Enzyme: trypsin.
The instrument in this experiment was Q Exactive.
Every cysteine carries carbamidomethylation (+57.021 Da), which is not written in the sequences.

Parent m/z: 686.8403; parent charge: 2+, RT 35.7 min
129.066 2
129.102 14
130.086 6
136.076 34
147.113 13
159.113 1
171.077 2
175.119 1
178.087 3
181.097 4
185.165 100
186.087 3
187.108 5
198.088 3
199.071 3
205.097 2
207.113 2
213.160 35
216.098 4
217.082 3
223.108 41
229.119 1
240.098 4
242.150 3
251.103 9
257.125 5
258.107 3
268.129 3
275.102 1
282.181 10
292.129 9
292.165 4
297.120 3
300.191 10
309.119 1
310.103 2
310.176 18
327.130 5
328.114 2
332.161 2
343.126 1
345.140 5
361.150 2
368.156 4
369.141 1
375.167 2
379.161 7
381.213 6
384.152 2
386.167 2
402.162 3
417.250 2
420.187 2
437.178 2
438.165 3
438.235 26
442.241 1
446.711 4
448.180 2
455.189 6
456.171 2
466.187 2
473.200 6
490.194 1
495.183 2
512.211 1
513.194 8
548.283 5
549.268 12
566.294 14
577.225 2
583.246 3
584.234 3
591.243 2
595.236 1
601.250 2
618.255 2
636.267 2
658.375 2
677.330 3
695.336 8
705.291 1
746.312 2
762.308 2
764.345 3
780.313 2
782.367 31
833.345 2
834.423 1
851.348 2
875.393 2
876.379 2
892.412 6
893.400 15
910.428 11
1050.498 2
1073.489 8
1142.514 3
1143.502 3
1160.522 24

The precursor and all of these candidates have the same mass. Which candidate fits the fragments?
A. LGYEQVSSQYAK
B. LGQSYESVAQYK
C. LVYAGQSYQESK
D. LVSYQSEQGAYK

Candidate D: LVSYQSEQGAYK. For the b and y ions, the match counts are 2 for A, 4 for B, 3 for C and 12 for D.

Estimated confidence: high
Peak labels: y_1 = 147.113, y_2 = 310.176, y_3 = 381.213, y_4 = 438.235, y_5 = 566.294, y_6 = 695.336, y_7 = 782.367, y_8 = 910.428, y_9 = 1073.489, y_10 = 1160.522, b_2 = 213.160, b_3 = 300.191, y_1-H2O = 129.102, y_1-NH3 = 130.086, y_2-H2O = 292.165, y_5-NH3 = 549.268, y_6-H2O = 677.330, y_8-H2O = 892.412, y_8-NH3 = 893.400, y_8-H2O 2+ = 446.711, y_10-H2O = 1142.514, y_10-NH3 = 1143.502, b_3-H2O = 282.181, a_2 = 185.165, int. GA = 129.066, int. VS-CO = 159.113, int. QG = 186.087, int. VS = 187.108, int. QS-H2O = 198.088, int. SE-H2O = 199.071, int. QS = 216.098, int. SE = 217.082, int. SY-CO = 223.108, int. EQ-H2O = 240.098, int. SY = 251.103, int. QGA = 257.125, int. EQ = 258.107, int. YQ = 292.129, int. QSE-H2O = 327.130, int. QSE = 345.140, int. SYQ-H2O = 361.150, int. SYQ = 379.161, int. EQGA = 386.167, int. SEQG = 402.162, int. QGAY = 420.187, int. QSEQ = 473.200, Y immonium = 136.076